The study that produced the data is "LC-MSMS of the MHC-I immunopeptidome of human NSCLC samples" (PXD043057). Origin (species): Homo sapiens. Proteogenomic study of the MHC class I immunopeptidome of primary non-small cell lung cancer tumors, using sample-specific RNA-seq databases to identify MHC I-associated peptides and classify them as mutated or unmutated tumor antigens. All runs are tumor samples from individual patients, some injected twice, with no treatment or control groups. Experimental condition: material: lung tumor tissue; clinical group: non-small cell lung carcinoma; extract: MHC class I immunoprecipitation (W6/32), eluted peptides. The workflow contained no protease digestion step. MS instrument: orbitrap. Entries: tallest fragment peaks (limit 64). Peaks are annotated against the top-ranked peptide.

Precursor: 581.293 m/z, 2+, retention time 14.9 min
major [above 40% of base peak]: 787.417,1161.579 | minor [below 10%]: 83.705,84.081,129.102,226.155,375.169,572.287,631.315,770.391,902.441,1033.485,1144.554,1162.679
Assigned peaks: 1161.579 = precursor, 787.417 = y7, 84.081 = imm(K-NH3), 375.169 = b3, 572.287 = precursor-H2O(2+), 770.391 = y7-NH3, 902.441 = y8, 1033.485 = y9
Rank 1: KMDPNTGRSR
Reliability: fairly confident, 90%
Runners-up: none
Modifications: none
Elemental formula: C45H80N18O16S
Matched intensity: 87%
Taxon: Homo sapiens
Order not fixed by the main ion series: P4-R10